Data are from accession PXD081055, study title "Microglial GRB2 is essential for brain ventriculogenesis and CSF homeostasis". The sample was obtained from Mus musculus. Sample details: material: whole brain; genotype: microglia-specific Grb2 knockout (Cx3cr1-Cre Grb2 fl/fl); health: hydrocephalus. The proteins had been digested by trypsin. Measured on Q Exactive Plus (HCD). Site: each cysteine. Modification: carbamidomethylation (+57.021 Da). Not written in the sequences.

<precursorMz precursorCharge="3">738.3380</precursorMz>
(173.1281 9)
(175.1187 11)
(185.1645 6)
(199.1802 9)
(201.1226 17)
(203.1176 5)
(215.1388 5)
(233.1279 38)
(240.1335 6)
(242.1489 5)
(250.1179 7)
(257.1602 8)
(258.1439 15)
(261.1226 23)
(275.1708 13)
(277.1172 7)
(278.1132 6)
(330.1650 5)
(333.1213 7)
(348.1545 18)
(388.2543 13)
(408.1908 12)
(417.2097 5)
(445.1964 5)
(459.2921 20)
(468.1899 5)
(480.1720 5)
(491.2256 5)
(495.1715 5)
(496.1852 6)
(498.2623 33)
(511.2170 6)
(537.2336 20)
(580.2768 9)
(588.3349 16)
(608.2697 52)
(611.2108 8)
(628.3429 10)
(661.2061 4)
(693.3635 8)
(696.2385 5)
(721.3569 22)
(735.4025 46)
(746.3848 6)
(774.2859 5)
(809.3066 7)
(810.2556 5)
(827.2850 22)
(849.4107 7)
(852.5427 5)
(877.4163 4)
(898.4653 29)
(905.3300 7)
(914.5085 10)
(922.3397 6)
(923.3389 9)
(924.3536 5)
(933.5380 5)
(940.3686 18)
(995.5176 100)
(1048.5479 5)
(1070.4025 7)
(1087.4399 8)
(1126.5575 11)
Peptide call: MSNYDTDLFMPYFEAIQK, secure, 99%
Mass error: +2.9 ppm; Intensity explained: 77%; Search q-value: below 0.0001; Precursor neutral mass: 2211.992 Da
Fragment ions: 233.1279 (PY-CO internal); 242.1489 (IQ internal); 250.1179 (NY-CO internal); 257.1602 (y2-H2O); 258.1439 (y2-NH3); 261.1226 (PY internal); 275.1708 (y2); 277.1172 (FE internal); 278.1132 (NY internal); 330.1650 (TDL internal); 333.1213 (b3); 348.1545 (FEA internal); 388.2543 (y3); 408.1908 (PYF internal); 459.2921 (y4); 468.1899 (a4); 480.1720 (SNYD internal); 495.1715 (YDTD internal); 496.1852 (b4); 498.2623 (y8++); 511.2170 (YFEA internal); 537.2336 (PYFE internal); 588.3349 (y5); 608.2697 (PYFEA internal); 611.2108 (b5); 721.3569 (PYFEAI internal); 735.4025 (y6); 810.2556 (b7-NH3); 827.2850 (b7); 898.4653 (y7); 923.3389 (b8-NH3); 940.3686 (b8); 995.5176 (y8); 1070.4025 (b9-NH3); 1087.4399 (b9); 1126.5575 (y9)